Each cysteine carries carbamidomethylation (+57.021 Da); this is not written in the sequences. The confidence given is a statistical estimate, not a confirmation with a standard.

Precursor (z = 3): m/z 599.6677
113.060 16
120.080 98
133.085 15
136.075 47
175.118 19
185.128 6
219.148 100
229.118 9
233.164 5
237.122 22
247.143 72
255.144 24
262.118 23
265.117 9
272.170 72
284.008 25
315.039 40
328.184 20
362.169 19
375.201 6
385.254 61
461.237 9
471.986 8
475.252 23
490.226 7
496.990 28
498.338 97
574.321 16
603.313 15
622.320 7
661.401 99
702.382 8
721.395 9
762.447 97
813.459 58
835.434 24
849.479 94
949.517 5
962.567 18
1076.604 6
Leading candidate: VFVDLFNLSTYLIPR
Est. probability: 99%
Formula: C87H133N19O22 | Calculated mass: 1795.9873 Da | Precursor mass error: -3.3 ppm | Explained intensity: 82% | Backbone bonds with an ion: 12 of 14 | Protein's organism: Homo sapiens
Identified fragments:
| m/z | ion |
|---|---|
| 175.118 | y1+ |
| 272.170 | y2+ |
| 385.254 | y3+ |
| 498.338 | y4+ |
| 661.401 | y5+ |
| 762.447 | y6+ |
| 849.479 | y7+ |
| 962.567 | y8+ |
| 1076.604 | y9+ |
| 247.143 | b2+ |
| 461.237 | b4+ |
| 574.321 | b5+ |
| 721.395 | b6+ |
| 835.434 | b7+ |
| 255.144 | y2-NH3+ |
| 219.148 | a2+ |
| 229.118 | int(DL) |
| 237.122 | int(TY-CO) |
| 262.118 | int(FN) |
| 265.117 | int(TY) |
| 328.184 | int(VDL) |
| 362.169 | int(FVD) |
| 375.201 | int(LFN) |
| 475.252 | int(FVDL) |
| 490.226 | int(DLFN) |
| 120.080 | F immonium |
| 136.075 | Y immonium |

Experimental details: The sample under study is from Homo sapiens. Protease: trypsin. MS/MS fragmentation: HCD.